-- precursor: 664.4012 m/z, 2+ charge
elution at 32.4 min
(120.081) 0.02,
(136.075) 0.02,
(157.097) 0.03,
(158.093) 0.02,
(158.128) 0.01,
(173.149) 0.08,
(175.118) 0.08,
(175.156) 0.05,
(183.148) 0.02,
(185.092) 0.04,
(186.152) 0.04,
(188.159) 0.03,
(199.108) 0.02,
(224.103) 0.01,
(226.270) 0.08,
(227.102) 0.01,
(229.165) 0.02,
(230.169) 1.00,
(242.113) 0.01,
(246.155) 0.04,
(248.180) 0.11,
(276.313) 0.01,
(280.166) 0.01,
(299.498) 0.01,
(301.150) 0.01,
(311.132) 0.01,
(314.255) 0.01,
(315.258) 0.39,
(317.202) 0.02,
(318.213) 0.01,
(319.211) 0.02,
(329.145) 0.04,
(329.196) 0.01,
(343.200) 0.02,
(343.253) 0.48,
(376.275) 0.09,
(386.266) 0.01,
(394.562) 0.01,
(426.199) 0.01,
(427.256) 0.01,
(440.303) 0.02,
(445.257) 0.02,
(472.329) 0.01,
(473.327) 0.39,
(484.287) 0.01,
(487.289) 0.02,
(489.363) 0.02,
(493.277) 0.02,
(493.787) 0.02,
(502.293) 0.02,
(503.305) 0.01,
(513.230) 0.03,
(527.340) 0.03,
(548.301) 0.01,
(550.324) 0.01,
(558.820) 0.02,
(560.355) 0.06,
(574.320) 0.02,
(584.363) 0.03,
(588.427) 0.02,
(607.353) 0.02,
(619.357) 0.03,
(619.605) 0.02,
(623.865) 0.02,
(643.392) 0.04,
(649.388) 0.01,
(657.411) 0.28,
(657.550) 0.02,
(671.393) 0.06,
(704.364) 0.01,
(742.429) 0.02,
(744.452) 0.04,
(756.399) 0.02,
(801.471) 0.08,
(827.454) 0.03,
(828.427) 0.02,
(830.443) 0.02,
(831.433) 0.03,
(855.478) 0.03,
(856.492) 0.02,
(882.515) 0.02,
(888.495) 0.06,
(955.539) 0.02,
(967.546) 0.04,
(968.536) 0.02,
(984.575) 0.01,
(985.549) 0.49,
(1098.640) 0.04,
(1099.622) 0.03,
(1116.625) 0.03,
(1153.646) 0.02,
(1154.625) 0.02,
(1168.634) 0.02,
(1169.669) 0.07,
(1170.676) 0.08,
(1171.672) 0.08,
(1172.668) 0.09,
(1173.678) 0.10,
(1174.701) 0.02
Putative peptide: [TMT6plex]-LPSGSPSPK[TMT6plex] (confidence 99%)
Share of listed intensity explained: 66%
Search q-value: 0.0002
From protein: Ubiquitin carboxyl-terminal hydrolase 36 (USP36, Q9P275)
Protein positions: 509-517
Taxon: Homo sapiens
Observed mass: 1326.788 Da
Peak annotations: 376.275 [y1], 473.327 [y2], 560.355 [y3], 657.411 [y4], 744.452 [y5], 801.471 [y6], 888.495 [y7], 985.549 [y8], 493.277 [y8 2+], 343.253 [b1], 440.303 [b2], 527.340 [b3], 584.363 [b4], 671.393 [b5], 855.478 [b7], 967.546 [y8-H2O], 968.536 [y8-NH3], 315.258 [a1], 643.392 [a5], 157.097 [int. PS-CO], 185.092 [int. PS], 224.103 [int. PSG-H2O], 242.113 [int. PSG], 329.145 [int. PSGS], 426.199 [int. PSGSP], 513.230 [int. PSGSPS], 230.169 [intact tag]

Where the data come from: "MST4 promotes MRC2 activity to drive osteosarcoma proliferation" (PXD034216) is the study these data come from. The sample under study is from Homo sapiens. Sample conditions: strain: SaOS-2; material: osteosarcoma cells; tmt mix: MST4 overexpression and empty vector control, three replicates each. The peptides result from digestion with trypsin. These are HCD spectra acquired on Orbitrap Fusion.